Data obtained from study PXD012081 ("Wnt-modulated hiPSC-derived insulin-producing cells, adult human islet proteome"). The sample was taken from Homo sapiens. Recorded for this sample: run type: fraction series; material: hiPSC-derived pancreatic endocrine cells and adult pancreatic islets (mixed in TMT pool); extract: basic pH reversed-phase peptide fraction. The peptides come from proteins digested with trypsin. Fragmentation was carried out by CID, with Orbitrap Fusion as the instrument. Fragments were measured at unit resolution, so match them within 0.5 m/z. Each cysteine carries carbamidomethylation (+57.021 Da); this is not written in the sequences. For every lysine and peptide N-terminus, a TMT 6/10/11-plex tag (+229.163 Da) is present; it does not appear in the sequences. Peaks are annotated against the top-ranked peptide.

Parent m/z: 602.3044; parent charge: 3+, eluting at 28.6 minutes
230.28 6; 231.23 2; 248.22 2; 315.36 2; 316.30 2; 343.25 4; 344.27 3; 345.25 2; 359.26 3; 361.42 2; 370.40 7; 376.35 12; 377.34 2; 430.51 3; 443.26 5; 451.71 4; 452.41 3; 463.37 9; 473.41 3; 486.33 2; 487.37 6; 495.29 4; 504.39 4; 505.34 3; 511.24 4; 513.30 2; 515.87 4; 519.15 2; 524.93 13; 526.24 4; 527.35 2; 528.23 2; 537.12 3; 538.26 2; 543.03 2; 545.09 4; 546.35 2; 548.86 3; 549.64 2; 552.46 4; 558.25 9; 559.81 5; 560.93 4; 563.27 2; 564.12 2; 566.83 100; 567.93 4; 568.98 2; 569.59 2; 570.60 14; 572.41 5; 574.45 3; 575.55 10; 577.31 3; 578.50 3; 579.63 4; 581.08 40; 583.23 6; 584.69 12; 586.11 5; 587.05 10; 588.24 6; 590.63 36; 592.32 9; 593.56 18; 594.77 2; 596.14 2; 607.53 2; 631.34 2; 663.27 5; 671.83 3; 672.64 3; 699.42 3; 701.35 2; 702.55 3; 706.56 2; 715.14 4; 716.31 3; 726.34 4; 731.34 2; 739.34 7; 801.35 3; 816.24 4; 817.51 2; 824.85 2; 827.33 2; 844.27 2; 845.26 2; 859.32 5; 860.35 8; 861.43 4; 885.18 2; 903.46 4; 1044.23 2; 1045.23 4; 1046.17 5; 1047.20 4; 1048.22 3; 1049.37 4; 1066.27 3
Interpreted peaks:
m/z 376.35: y1 +K
m/z 463.37: y2 +S
m/z 592.32: y3 +E
m/z 739.34: y4 +M[+15.9949]
m/z 631.34: b3 +CLQ
m/z 903.46: b6 +ANS
m/z 524.93: b7-H2O++
m/z 377.34: y1 iso1
Possible identities:
- CLQANSYM[+15.9949]ESK | 0.99
Calculated mass: 1803.8901 Da
Explained intensity: 10%
Source protein: Cx9C motif-containing protein 4 (CMC4, P56277)
Order not fixed by the main ion series: C1-Q3, A4-S6